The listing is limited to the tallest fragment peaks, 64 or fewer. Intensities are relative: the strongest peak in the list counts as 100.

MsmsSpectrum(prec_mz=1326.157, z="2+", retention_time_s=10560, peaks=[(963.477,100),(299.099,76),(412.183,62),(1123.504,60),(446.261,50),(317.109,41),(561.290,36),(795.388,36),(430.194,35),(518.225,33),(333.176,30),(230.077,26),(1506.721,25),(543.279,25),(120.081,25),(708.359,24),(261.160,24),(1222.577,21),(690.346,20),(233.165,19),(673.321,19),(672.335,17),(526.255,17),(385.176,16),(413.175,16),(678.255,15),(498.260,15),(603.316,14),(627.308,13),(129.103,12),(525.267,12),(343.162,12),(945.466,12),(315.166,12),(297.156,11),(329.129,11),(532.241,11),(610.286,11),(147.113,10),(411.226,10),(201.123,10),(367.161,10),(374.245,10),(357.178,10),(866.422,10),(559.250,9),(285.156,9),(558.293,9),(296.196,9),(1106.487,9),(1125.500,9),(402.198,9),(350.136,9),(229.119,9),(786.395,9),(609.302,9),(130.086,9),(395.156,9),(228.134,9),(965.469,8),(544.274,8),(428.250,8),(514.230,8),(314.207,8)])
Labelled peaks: 120.08 (immonium F), 129.10 (y1-H2O), 130.09 (y1-NH3), 147.11 (y1), 201.12 (internal-SI), 228.13 (internal-NL), 229.12 (internal-DL), 230.08 (b2), 233.17 (internal-LF-CO), 261.16 (internal-LF), 285.16 (internal-GNL), 296.20 (internal-SIL-H2O), 299.10 (b3-H2O), 314.21 (internal-SIL), 315.17 (y3-H2O), 317.11 (b3), 329.13 (internal-C[Carbamidomethyl]PA), 333.18 (y3), 343.16 (internal-ENV), 350.14 (internal-SFD), 357.18 (internal-IEN), 374.25 (internal-ILF), 402.20 (a4), 412.18 (b4-H2O), 428.25 (y4-H2O), 430.19 (b4), 446.26 (y4), 518.23 (internal-PASFD), 525.27 (b5-H2O), 526.26 (b5-NH3), 543.28 (b5), 561.29 (y5), 672.34 (b6-H2O), 673.32 (b6-NH3), 690.35 (b6), 708.36 (y6), 786.40 (b7-NH3), 795.39 (y7), 866.42 (y8), 945.47 (y9-H2O), 963.48 (y9), 1106.49 (y10-NH3), 1123.50 (y10), 1222.58 (y11), 1506.72 (y14)
Peptide: DNSILFIENVGNLVC[Carbamidomethyl]PASFDLGEK (prob. 99%)
Modified residues: carbamidomethylation on C15; Elemental formula: C117H183N29O39S; Bonds covered: 16 of 23; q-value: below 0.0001; From protein: Hydrogenase maturation factor HypB (hypB, B4F2X3); Protein positions: 292-315; Neutral mass: 2650.299 Da

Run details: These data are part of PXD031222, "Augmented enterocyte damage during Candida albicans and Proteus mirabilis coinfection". Species listed for the study: Candida albicans and Proteus mirabilis HI4320. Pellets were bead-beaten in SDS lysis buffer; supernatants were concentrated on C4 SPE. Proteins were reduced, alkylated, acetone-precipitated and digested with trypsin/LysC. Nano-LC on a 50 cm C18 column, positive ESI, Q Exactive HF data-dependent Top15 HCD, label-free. The protease used was trypsin. The peptides were measured on Q Exactive HF.